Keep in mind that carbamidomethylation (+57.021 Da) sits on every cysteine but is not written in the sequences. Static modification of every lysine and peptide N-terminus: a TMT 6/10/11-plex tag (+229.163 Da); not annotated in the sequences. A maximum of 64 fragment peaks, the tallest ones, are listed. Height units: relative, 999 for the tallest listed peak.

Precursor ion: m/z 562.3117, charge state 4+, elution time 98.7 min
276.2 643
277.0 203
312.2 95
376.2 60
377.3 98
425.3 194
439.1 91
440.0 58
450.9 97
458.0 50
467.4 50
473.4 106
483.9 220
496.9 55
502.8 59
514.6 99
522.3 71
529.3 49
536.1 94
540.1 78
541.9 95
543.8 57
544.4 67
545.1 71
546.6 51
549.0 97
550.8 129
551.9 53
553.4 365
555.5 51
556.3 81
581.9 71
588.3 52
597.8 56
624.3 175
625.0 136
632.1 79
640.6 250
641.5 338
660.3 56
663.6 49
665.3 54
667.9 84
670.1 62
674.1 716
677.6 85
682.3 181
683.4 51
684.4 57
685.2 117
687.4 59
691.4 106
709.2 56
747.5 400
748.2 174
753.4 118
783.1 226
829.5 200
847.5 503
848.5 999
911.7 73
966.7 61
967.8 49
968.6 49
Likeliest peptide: VEATGAAHPLAVFAEQLHR [near certain]
Molecular formula: C98[13C]4H161N28[15N]O28 | Calculated monoisotopic mass: 2245.2170 Da | Mass error: +0.3 ppm | Matched intensity: 44% | Protein: Queuosine 5'-phosphate N-glycosylase/hydrolase (PAPYR_9233, A0ABQ8U8V3) | Location: 145-163 | Species: Paratrimastix pyriformis | Measured neutral mass: 2245.218 Da
What each peak is: y2 (312.2) | y6++ (377.3) | y3 (425.3) | y7++ (450.9) | y12+++ (473.4) | b8++ (483.9) | b3 (529.3) | y9++ (536.1) | y4 (553.4) | b11++ (624.3) | b12++ (674.1) | y5 (682.3) | y5 isotope (683.4) | b5 (687.4) | b18+++ (691.4) | b13++ (747.5) | y6 (753.4) | b14++ (783.1) | b7 (829.5) | b15++ (847.5) | b16++ (911.7)

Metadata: Organism of origin: Paratrimastix pyriformis. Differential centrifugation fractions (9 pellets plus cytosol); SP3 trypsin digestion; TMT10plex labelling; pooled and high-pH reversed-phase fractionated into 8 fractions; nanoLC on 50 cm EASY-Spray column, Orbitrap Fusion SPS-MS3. Experimental condition: material: cells; tmt channels: differential centrifugation subcellular fractions (LOPIT). Proteolysis was carried out with trypsin. Setup: Orbitrap Fusion, CID. Fragment tolerance: 0.5 m/z.